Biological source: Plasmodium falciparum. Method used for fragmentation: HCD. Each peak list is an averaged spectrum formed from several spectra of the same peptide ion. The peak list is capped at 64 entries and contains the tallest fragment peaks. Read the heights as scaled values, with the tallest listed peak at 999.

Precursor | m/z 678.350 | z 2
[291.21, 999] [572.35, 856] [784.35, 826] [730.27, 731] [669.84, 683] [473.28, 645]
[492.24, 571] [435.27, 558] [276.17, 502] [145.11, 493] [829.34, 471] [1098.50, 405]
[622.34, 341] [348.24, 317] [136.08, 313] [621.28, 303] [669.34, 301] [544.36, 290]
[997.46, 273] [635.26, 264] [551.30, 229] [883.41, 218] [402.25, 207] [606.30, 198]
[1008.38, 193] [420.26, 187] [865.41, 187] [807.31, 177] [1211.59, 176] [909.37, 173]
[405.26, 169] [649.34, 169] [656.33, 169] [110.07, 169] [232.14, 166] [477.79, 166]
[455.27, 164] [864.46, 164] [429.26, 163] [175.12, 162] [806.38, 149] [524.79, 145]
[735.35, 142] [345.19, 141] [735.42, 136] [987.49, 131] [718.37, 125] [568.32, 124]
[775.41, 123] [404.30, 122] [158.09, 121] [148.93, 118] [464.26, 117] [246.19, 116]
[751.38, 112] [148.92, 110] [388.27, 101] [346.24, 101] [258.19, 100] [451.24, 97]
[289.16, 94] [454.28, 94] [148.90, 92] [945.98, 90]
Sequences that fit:
1. [iTRAQ4plex]-ITNVYESETR | 99%
Calculated mass: 1354.6850 Da
Share of listed intensity explained: 45%
Residues whose order the peaks leave open: S7-E8
Ions assigned: 572.35 [b4], 784.35 [y6], 669.84 [precursor-NH3++], 473.28 [b3], 492.24 [y4], 276.17 [y2], 145.11 [intact tag], 1098.50 [y9], 136.08 [Imm-Y], 621.28 [y5], 669.34 [precursor-H2O++], 544.36 [a4], 997.46 [y8], 883.41 [y7], 455.27 [b3-H2O], 864.46 [b6], 175.12 [y1], 735.42 [b5], 158.09 [y1-NH3], 258.19 [b1]